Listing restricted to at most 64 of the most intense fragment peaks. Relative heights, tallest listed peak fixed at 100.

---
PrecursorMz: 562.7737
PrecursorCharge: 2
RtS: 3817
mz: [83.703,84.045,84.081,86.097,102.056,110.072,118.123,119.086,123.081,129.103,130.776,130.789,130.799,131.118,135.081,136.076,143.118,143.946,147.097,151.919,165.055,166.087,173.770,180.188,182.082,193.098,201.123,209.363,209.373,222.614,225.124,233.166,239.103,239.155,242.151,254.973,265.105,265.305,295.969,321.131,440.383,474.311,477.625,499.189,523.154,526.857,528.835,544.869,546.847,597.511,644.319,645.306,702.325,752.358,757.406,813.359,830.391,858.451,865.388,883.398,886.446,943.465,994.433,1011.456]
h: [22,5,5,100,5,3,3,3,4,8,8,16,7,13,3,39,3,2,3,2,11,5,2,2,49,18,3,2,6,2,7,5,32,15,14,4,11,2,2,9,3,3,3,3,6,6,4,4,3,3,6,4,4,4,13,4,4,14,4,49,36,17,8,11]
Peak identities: 182.082 = y1 +Y, 239.103 = y2 +G, 752.358 = y6, 883.398 = y7 +M, 1011.456 = y8 +Q, 242.151 = b2 +IQ, 644.319 = b5 +MRD, 757.406 = b6 +L, 886.446 = b7 +E, 943.465 = b8 +G, 865.388 = y7-H2O, 994.433 = y8-NH3, 225.124 = b2-NH3, 858.451 = a7, 84.045 = Imm-E-H2O, 86.097 = Imm-L/I, 102.056 = Imm-E, 136.076 = Imm-Y
Likeliest peptide: IQMRDLEGY, 99%
Molecular formula: C48H77N13O16S | Intensity explained: 61% | Bond coverage: 7 of 8 | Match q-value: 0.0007 | Measured neutral mass: 1123.533 Da | Order taken from the database: R4-D5

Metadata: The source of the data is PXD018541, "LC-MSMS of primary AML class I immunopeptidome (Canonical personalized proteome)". The sample was sourced from Homo sapiens. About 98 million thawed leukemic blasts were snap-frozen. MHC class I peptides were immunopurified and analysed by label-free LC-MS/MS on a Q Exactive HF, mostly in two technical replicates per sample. Sample conditions: material: leukemic blasts; clinical group: acute myeloid leukemia; extract: MHC class I peptides. Prep note: protease digestion skipped. These spectra were measured on Q Exactive HF.